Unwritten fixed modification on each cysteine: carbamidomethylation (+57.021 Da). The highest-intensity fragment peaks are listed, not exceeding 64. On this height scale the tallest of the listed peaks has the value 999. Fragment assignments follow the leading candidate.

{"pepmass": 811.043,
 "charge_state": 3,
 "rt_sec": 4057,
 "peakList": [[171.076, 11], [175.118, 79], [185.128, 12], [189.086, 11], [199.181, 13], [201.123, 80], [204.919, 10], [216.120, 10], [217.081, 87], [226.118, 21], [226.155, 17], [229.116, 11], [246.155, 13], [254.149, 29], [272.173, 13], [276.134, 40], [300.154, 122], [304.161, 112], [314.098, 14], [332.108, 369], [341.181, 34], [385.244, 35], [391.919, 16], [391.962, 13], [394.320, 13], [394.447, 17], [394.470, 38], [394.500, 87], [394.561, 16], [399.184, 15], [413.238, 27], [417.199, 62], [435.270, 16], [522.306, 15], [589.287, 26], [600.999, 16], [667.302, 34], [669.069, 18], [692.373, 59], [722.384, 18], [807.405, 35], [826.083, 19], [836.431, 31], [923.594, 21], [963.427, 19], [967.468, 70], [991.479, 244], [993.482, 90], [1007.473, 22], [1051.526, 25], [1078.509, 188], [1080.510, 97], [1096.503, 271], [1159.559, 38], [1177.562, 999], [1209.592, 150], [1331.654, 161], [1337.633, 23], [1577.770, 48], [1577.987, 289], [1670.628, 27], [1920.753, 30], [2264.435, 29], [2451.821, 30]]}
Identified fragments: 1177.562 = y(10); 991.479 = y(8); 1078.509 = y(9); 1331.654 = y(12); 304.161 = y(2); 201.123 = int(SI); 175.118 = y(1); 276.134 = b(2); 1159.559 = y(10)-H2O; 341.181 = int(PGVS); 667.302 = y(5); 254.149 = int(PGV); 589.287 = y(10)++; 226.118 = int(PQ); 171.076 = int(ST-H2O); 189.086 = int(ST)
Putative peptide: FQFECSTSIPGVSPQVTFDER
P(correct): 90%
Other possibilities: n/a
Modified residues: only the fixed ones; Calculated monoisotopic mass: 2430.1162 Da; Intensity explained: 46%; Bonds covered: 8 of 20; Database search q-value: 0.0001; Observed mass: 2430.107 Da; Stretches of unproven order: F1-Q2, F3-I9, P10-G11, P14-V16, T17-D19
Likely also present: LADLIEMNAEYIAR (2+, m/z 811.42): 185.128 = b(2); 246.155 = y(2); 300.154 = b(3); 413.238 = b(4); 722.384 = y(6); 967.468 = y(8); 1096.503 = y(9); 1209.592 = y(10)

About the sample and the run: The biological source of the sample is Schistosoma mansoni. The sample: material: esophageal fragment of adult worm; time: adult, 45 days after mouse infection. Proteolytic enzyme: trypsin. Analysis was carried out on Q Exactive HF.